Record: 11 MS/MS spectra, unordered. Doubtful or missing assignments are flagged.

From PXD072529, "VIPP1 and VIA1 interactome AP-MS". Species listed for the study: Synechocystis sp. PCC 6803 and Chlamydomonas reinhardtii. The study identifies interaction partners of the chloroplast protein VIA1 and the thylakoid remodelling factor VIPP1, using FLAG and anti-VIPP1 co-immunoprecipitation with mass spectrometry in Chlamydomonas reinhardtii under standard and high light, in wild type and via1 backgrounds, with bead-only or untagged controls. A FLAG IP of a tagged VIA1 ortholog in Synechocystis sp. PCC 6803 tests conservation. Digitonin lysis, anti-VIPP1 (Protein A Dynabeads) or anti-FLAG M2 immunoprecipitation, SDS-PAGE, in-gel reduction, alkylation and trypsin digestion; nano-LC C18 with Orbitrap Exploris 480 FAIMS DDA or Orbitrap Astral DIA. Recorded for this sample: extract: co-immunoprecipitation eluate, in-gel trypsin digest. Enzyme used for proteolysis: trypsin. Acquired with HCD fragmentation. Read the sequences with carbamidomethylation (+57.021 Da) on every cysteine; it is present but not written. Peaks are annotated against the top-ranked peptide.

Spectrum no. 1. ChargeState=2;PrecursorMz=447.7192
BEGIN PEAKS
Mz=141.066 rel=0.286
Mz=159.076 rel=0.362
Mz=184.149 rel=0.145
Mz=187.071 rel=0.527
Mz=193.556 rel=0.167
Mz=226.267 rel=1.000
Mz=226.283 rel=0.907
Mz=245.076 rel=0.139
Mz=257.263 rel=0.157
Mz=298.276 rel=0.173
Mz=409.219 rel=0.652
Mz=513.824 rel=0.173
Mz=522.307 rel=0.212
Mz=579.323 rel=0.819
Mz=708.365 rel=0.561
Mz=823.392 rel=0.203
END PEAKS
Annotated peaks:
a2: 159.076
b2: 187.071
y4: 579.323
y5: 708.365
y6: 823.392
What it could be:
* ADEQYLR (moderate)

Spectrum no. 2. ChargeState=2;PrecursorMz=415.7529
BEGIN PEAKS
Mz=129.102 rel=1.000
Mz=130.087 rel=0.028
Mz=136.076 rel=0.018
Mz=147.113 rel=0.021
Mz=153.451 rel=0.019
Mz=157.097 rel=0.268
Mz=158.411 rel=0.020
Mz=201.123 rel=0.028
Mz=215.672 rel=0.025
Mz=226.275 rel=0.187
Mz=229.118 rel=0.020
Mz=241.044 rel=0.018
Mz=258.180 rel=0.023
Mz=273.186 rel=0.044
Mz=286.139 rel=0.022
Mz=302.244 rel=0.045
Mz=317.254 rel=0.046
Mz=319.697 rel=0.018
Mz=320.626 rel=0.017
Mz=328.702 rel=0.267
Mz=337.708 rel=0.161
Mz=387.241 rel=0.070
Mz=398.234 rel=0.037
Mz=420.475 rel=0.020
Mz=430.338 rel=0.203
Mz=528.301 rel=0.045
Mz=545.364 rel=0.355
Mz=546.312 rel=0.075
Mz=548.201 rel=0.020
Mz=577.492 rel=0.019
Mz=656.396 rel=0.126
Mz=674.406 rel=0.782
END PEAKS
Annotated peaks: none
What it could be: unassigned

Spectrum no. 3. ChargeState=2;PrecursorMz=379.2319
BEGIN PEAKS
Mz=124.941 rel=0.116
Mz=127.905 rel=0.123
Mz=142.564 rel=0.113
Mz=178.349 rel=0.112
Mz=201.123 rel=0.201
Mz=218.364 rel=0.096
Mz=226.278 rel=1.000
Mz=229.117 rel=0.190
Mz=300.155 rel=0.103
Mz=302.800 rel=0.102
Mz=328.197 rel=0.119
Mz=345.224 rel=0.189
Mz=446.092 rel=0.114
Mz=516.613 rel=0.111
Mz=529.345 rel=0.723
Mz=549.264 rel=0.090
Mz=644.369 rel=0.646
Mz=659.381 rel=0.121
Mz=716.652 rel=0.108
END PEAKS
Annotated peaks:
a2: 201.123
b2: 229.117
b3: 300.155
y3-17: 328.197
y3: 345.224
y5: 529.345
y6: 644.369
What it could be:
* IDAIVAR (moderate)

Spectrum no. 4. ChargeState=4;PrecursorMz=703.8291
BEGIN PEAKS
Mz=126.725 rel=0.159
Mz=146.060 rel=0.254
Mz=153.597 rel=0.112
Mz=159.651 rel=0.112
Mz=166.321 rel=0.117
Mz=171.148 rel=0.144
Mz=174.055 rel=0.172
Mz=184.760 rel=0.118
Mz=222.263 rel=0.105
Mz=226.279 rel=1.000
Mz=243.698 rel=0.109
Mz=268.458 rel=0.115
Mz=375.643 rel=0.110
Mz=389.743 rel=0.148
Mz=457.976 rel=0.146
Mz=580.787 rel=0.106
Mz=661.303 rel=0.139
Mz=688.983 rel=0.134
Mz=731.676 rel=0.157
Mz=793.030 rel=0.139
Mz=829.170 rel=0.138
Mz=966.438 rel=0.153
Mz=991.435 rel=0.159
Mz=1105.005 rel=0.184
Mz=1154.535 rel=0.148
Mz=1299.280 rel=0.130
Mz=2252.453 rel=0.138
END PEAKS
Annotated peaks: none
What it could be: unknown

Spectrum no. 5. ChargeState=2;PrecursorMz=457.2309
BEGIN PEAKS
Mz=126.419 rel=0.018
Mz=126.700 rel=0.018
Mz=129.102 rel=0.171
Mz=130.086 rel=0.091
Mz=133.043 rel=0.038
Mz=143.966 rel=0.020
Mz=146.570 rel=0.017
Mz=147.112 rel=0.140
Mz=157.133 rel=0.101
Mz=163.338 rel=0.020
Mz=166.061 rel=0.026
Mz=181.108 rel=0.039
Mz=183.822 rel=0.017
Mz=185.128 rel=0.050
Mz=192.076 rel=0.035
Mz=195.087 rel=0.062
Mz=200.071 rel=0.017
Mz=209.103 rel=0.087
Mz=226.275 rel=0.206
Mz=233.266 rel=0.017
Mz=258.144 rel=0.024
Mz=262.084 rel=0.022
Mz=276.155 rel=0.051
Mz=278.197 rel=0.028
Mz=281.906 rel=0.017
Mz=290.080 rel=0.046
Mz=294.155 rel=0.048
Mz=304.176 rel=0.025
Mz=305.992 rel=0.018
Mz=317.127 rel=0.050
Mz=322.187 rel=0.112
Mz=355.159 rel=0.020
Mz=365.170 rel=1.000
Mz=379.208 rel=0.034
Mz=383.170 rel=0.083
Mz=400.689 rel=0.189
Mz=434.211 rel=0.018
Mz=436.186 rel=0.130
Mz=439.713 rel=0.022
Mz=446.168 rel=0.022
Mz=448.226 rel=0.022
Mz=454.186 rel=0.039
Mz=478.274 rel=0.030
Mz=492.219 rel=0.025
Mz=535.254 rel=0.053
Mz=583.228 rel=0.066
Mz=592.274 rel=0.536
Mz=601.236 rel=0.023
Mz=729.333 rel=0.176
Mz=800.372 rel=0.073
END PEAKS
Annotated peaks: none
What it could be: no confident match

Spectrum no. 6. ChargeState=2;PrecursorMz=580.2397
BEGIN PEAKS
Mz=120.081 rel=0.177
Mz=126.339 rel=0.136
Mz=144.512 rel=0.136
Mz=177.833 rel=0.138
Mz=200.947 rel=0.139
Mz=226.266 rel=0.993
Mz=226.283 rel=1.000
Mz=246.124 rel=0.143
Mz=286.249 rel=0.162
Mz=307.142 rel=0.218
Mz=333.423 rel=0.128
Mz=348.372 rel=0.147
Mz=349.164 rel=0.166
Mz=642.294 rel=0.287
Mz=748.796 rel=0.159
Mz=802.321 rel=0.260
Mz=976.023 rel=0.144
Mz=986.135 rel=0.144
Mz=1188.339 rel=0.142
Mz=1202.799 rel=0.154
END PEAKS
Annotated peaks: none
What it could be: none found

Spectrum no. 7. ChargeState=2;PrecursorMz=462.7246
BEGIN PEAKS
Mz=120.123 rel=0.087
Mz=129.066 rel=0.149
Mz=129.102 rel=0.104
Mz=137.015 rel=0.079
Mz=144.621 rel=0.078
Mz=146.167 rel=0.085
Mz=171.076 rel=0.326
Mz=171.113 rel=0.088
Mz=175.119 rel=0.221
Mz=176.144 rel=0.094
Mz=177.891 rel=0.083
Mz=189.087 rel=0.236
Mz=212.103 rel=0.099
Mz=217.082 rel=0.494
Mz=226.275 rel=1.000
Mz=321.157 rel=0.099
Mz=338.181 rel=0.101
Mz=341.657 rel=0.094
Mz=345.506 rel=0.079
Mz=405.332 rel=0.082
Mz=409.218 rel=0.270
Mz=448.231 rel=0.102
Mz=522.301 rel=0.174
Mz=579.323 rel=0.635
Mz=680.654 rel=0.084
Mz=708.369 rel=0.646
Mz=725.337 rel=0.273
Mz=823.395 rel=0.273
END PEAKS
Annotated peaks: none
What it could be: unknown

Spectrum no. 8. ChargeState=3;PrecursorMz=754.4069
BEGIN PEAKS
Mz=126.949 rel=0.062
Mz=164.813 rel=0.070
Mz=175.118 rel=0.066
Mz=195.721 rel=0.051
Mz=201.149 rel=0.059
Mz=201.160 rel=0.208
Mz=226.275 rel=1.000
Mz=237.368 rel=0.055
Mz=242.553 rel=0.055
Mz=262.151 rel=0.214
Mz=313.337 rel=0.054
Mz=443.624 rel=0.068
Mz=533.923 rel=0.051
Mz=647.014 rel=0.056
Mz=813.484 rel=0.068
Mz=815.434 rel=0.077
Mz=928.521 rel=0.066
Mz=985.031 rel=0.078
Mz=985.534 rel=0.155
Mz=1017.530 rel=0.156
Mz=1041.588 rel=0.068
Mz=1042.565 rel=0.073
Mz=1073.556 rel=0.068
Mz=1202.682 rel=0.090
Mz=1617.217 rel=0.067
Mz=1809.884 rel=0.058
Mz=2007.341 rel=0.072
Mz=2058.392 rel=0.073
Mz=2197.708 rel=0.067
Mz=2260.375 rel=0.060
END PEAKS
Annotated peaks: none
What it could be: no confident match

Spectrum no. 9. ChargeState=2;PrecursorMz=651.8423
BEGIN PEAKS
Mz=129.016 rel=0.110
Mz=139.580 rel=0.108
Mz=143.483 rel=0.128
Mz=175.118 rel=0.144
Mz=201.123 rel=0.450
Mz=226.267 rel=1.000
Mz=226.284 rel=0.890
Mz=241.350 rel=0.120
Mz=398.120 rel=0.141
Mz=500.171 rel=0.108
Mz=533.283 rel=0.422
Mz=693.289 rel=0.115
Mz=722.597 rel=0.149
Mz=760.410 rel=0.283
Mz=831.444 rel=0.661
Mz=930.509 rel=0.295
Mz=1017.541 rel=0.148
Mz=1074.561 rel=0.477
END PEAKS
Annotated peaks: none
What it could be: not identified

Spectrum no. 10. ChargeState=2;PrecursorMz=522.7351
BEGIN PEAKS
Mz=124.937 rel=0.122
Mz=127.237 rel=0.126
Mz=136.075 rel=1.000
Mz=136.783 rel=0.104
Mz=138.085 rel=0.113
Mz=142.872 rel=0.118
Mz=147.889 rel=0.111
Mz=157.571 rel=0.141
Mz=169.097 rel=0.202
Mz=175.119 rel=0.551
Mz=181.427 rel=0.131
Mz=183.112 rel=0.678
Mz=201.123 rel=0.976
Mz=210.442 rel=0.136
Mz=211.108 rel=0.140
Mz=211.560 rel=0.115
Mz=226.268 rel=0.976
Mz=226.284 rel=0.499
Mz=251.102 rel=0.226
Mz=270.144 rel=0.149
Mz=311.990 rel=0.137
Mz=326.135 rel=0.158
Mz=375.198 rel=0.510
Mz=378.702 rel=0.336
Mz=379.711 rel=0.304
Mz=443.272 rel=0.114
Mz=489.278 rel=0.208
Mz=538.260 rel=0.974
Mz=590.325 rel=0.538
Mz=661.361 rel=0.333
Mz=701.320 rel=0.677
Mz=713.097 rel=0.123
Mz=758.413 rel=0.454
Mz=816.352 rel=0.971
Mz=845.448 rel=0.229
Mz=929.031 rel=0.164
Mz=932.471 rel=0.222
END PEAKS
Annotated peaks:
Y immonium: 136.075
y1: 175.119
a2: 201.123
b2-18: 211.108
b3-18: 326.135
y3: 375.198
y4: 538.260
y5: 701.320
y6: 816.352
What it could be:
* EVDYYAER (high)
Calculated mass: 1043.4560 Da; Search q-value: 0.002; Protein match: AAA+ ATPase domain-containing protein (CHLRE_01g019850v5, A0A2K3E613)

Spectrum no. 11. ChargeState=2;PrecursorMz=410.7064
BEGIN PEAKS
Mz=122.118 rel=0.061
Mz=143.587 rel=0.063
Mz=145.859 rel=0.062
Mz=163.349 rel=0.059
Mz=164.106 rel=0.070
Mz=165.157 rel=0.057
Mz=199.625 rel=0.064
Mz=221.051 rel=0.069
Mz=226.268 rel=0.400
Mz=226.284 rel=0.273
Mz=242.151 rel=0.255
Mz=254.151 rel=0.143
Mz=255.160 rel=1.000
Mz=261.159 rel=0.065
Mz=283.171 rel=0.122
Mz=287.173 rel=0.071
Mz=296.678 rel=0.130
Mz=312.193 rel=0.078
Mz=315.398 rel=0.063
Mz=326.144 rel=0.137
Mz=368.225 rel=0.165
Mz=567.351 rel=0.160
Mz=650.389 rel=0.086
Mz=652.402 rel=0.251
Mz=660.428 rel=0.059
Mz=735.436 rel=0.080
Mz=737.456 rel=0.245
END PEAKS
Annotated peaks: none
What it could be: unidentified